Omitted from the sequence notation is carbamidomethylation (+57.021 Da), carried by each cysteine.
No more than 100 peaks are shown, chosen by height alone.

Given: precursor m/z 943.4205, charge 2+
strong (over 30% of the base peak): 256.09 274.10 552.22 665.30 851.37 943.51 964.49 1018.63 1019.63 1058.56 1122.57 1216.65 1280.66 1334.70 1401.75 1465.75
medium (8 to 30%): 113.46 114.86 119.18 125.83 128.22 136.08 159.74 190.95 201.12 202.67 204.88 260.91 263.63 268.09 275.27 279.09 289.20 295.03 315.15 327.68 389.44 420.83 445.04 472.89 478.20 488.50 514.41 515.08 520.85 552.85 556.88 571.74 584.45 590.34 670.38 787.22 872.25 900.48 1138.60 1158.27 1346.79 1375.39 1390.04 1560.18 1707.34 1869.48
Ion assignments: 256.09 b3-H2O; 274.10 b3; 552.22 y4; 665.30 y5; 851.37 y6
ID: DASFGQGTGTIWLDDM[+15.9949]R
Estimated probability: 0.90
Modified residues: oxidation on M16 | Molecular formula: C80H120N22O29S | Calculated mass: 1884.8312 Da | Mass error: -2.5 ppm | Bond coverage: 4 of 16 | Protein: Scavenger receptor cysteine-rich type 1 protein M160 (CD163L1, Q9NR16) | Position in protein: 1298-1314 | Organism: Homo sapiens | Measured neutral mass: 1884.826 Da

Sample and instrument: The analysed material came from Homo sapiens. enzyme=trypsin. Fragmentation mode: HCD.